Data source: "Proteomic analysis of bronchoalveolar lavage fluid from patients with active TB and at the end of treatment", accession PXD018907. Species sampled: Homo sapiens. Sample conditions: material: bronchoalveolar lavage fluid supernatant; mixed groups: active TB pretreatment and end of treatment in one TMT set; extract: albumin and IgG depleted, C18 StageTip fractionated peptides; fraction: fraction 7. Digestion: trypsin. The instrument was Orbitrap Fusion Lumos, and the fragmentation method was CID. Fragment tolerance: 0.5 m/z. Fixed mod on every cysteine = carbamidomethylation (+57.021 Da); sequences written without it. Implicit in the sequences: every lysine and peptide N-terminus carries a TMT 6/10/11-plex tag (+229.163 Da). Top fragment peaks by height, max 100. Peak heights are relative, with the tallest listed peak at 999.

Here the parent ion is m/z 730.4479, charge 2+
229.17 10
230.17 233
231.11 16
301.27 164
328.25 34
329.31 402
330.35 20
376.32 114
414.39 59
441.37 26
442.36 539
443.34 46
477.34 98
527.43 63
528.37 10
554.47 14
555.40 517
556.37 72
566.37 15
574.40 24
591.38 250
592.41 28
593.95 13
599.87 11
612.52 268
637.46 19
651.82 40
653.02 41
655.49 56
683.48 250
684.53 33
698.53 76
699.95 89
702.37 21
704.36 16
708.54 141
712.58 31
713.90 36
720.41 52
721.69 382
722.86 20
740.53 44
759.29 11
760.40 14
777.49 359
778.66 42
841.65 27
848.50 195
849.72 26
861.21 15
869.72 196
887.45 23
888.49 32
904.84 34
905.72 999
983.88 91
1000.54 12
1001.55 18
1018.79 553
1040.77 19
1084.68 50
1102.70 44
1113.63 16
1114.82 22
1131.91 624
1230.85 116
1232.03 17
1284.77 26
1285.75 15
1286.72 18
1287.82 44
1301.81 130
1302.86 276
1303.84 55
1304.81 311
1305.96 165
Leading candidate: VLLGAGENTK
Assignment confidence: very high
Modifications: only the fixed ones
Precursor mass error: +0.1 ppm
Explained intensity: 74%
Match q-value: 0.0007
Protein: Plasma protease C1 inhibitor (SERPING1, P05155)
Neutral mass: 1458.881 Da
Specificity: one end was not made by the enzyme
Identified fragments: 301.27 a1 | 329.31 b1 | 376.32 y1 | 414.39 a2 | 442.36 b2 | 443.34 b2 13C | 477.34 y2 | 527.43 a3 | 555.40 b3 | 556.37 b3 13C | 574.40 y3-NH3 | 591.38 y3 | 592.41 y3 13C | 612.52 b4 | 655.49 a5 | 683.48 b5 | 684.53 b5 13C | 702.37 y4-H2O | 712.58 a6 | 720.41 y4 | 721.69 precursor-H2O^2 | 740.53 b6 | 777.49 y5 | 778.66 y5 13C | 841.65 a7 | 848.50 y6 | 869.72 b7 | 887.45 y7-H2O | 888.49 y7-NH3 | 905.72 y7 | 1018.79 y8 | 1084.68 b9 | 1131.91 y9